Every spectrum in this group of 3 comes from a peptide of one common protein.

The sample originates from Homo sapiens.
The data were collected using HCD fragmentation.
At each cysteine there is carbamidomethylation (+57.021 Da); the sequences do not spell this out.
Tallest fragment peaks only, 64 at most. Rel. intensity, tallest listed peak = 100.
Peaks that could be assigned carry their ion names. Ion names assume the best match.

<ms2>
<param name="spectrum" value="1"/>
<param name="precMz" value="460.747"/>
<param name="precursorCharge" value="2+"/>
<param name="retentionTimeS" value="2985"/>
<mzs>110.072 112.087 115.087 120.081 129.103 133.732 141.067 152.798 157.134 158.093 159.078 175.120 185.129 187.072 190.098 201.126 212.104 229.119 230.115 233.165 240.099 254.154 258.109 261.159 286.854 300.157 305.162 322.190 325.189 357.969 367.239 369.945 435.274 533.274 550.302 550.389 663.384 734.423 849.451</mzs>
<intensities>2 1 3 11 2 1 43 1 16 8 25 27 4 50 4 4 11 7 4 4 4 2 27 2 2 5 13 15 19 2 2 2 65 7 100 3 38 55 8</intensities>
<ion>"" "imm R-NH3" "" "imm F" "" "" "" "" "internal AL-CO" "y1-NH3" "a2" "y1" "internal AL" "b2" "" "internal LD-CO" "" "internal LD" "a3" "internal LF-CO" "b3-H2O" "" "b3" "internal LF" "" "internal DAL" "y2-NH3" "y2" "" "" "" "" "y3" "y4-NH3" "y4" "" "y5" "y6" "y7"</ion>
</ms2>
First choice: ADALDLFR [very high]

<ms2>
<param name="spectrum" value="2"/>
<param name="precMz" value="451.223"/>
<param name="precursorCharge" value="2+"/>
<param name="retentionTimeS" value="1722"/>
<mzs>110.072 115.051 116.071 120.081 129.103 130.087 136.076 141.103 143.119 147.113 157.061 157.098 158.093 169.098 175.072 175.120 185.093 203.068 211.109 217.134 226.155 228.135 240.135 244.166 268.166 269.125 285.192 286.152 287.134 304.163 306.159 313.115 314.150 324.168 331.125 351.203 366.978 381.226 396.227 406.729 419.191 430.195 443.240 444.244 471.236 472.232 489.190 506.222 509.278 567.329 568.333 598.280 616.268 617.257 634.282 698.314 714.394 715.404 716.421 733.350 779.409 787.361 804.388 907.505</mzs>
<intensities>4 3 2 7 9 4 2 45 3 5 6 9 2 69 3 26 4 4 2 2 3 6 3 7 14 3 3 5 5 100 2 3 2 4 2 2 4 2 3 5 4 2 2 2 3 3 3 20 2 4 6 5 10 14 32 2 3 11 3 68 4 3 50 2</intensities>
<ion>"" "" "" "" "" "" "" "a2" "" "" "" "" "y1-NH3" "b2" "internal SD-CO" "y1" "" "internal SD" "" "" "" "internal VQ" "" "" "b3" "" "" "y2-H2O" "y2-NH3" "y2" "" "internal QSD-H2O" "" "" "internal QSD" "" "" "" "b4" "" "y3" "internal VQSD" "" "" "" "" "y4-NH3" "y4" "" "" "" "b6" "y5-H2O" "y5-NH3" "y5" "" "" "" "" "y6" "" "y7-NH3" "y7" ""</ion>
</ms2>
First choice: PAVQSDER [very high]

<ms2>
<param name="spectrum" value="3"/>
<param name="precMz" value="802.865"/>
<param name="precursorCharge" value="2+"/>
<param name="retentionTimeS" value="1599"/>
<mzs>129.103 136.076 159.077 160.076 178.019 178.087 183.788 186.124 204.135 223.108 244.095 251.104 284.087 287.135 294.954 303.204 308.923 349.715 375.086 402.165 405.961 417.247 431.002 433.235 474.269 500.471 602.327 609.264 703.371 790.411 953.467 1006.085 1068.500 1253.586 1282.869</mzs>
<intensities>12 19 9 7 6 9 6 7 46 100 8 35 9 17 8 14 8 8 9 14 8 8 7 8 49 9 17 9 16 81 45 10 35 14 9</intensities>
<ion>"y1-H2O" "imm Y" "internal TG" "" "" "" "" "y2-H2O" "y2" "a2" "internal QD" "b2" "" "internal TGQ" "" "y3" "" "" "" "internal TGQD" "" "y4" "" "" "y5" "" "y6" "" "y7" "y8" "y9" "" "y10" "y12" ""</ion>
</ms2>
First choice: SYTGQDYSTQGNVGK [very high]

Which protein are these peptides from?
DNA primase large subunit (PRIM2, P49643).

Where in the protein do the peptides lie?
ADALDLFR (189-196), PAVQSDER (238-245), SYTGQDYSTQGNVGK (256-270).

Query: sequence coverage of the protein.
In residues: 31 of 509, or 6%.